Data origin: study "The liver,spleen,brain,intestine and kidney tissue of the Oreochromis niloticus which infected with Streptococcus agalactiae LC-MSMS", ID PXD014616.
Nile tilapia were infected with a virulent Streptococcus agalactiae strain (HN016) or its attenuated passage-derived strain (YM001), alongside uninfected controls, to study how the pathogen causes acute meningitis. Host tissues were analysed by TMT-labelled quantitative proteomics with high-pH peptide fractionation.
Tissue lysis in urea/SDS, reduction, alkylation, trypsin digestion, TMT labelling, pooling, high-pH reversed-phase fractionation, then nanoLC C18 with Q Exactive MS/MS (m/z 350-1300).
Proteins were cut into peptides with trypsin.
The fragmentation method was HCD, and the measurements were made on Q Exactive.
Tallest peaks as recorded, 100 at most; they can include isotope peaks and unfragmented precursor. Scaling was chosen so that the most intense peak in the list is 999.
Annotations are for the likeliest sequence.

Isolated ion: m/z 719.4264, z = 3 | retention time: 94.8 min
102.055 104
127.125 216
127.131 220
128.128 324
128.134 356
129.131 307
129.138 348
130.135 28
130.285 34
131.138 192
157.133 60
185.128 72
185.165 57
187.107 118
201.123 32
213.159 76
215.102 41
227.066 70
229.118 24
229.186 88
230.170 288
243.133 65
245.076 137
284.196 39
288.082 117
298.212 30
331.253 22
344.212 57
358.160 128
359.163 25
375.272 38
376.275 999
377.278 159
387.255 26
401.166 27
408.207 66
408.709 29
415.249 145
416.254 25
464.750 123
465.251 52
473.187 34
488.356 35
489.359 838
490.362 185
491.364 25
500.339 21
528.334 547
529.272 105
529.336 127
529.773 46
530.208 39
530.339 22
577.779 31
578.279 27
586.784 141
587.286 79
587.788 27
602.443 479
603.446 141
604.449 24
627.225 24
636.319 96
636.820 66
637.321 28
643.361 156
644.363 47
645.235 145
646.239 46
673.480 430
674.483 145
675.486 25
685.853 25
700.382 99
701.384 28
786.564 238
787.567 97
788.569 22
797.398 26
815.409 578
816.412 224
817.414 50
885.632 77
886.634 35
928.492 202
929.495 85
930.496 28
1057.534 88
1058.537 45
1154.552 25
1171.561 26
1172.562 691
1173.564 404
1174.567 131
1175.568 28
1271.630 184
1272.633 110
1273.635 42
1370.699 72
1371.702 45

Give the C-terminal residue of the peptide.
Lysine, symbol K.

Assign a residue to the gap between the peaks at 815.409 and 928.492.
Spacing 113.083 -> leucine or isoleucine (L/I), residue mass 113.084.

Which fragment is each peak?
y1 = 376.275, y2 = 489.359, y3 = 602.443, y4 = 673.480, y5 = 786.564, y6 = 885.632, b1 = 344.212, b2 = 415.249, b3 = 528.334, b4 = 643.361, b5 = 700.382, b6 = 815.409, b7 = 928.492, b8 = 1057.534, b9 = 1172.562, b10 = 1271.630, b11 = 1370.699, b6-H2O = 797.398, b9-H2O = 1154.552, a2 = 387.255, a3 = 500.339, AL-CO internal = 157.133, AL internal = 185.128, VL-CO internal = 185.165, DV-CO internal = 187.107, LN(+0.98)-CO internal = 201.123, VL internal = 213.159, DV internal = 215.102, ED-H2O internal = 227.066, LN(+0.98) internal = 229.118, LE internal = 243.133, ED internal = 245.076, VLA internal = 284.196, N(+0.98)GD internal = 288.082, LAL internal = 298.212, DLE internal = 358.160, LN(+0.98)GD internal = 401.166, DLED internal = 473.187, Imm-E = 102.055, tag ion = 230.170, reporter = 127.125, reporter = 127.131, reporter = 128.128, reporter = 128.134, reporter = 129.131, reporter = 129.138, reporter = 130.135, reporter = 131.138, DLE internal isotope = 359.163, y1 isotope = 377.278, b2 isotope = 416.254, y2 isotope = 490.362, y2 2nd isotope = 491.364, b3 isotope = 529.336, b3 2nd isotope = 530.339, y3 isotope = 603.446, y3 2nd isotope = 604.449, b4 isotope = 644.363, y4 isotope = 674.483, y4 2nd isotope = 675.486, b5 isotope = 701.384, y5 isotope = 787.567, y5 2nd isotope = 788.569, b6 isotope = 816.412, b6 2nd isotope = 817.414, y6 isotope = 886.634, b7 isotope = 929.495, b7 2nd isotope = 930.496, b8 isotope = 1058.537, b9 isotope = 1173.564, b9 2nd isotope = 1174.567, b9 3rd isotope = 1175.568, b10 isotope = 1272.633, b10 2nd isotope = 1273.635, b11 isotope = 1371.702

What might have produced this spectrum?
(+229.16)-NALN(+0.98)GDLEDVVLALLK(+229.16)
Confidence in the match: high, 99%

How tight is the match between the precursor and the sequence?
The calculated m/z comes out at 719.4241, for an error of +3.1 ppm.

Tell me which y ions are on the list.
y1, y2, y3, y4, y5 and y6.